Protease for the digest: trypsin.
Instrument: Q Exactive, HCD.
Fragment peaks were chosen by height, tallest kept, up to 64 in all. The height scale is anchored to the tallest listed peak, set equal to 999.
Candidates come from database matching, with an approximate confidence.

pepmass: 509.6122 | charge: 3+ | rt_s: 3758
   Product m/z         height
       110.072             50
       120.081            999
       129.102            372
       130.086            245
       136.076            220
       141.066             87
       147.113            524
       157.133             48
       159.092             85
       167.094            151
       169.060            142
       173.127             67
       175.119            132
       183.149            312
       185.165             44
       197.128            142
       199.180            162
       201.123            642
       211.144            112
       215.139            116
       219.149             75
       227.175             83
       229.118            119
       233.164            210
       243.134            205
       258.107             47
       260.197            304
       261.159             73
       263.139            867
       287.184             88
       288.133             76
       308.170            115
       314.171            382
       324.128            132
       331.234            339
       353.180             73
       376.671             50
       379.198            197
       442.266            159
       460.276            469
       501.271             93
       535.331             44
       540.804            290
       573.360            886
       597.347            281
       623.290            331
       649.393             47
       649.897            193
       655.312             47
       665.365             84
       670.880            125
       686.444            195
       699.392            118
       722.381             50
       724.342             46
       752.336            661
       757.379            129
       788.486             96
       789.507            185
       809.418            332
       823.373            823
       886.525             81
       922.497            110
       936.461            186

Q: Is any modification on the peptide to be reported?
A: Yes (carbamidomethylation on H5).

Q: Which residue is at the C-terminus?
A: Lysine, K.

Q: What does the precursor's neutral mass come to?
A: A neutral mass of 1525.815 Da follows from (m/z − 1.00728) × 3.

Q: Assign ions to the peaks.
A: 147.113: y1 +K, 260.197: y2 +L, 331.234: y3 +A, 460.276: y4 +E, 573.360: y5 +L, 287.184: y5²⁺, 686.444: y6 +I, 886.525: y8 +EA, 540.804: y9²⁺ +H[+57.0215], 597.347: y10²⁺ +L, 670.880: y11²⁺ +F, 699.392: y12²⁺ +G, 129.102: y1-H2O, 130.086: y1-NH3, 442.266: y4-H2O, 169.060: b2-H2O, 623.290: b5-H2O, 752.336: b6-H2O, 376.671: b6-H2O²⁺, 823.373: b7-H2O, 936.461: b8-H2O, 199.180: int. IL-CO, 215.139: int. LE-CO, 227.175: int. IL, 233.164: int. FL-CO, 243.134: int. LE, 261.159: int. FL, 308.170: int. LH[+57.0215], 314.171: int. EAI, 324.128: int. H[+57.0215]E, 110.072: imm H, 120.081: imm F

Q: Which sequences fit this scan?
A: EGFLH[+57.0215]EAILEALK, probability 90%

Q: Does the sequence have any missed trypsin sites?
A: No, none.

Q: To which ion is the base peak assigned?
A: The signal at m/z 120.081 is annotated imm F: the immonium ion of phenylalanine.

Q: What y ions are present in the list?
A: y1, y2, y3, y4, y5, y6, y8, y9, y10, y11 and y12.